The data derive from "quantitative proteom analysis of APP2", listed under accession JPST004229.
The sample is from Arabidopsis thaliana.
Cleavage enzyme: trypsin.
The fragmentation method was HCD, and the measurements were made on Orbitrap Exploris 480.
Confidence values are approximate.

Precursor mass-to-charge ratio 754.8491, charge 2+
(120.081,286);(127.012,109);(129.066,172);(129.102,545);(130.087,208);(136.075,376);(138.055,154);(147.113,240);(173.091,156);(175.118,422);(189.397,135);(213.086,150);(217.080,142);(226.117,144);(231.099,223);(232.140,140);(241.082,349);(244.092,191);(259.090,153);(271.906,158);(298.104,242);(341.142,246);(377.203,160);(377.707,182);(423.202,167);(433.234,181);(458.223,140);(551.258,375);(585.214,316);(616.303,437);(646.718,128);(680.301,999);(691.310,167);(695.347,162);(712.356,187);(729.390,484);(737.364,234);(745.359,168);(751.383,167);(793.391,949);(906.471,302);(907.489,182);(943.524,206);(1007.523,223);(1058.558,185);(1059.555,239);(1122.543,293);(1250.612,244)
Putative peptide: EEGADTLIEQM[Oxidation]TR
Certainty: near certain, 99%
Close rivals: none
Modified residues: oxidation on M11; Error: +0.8 ppm; Precursor neutral mass: 1507.684 Da; Order not shown by the fragments: G3-A4, M11-T12
Matched peaks: 129.07 = internal-GA | 175.12 = y_1 | 217.08 = internal-DT | 231.10 = a_2 | 241.08 = b_2-18 | 244.09 = internal-GAD | 259.09 = b_2 | 298.10 = b_3-18 | 423.20 = y_3 | 551.26 = y_4 | 585.21 = b_6-18 | 616.30 = y_5-64 | 680.30 = y_5 | 729.39 = y_6-64 | 793.39 = y_6 | 906.47 = y_7 | 943.52 = y_8-64 | 1007.52 = y_8 | 1122.54 = y_9 | 1250.61 = y_11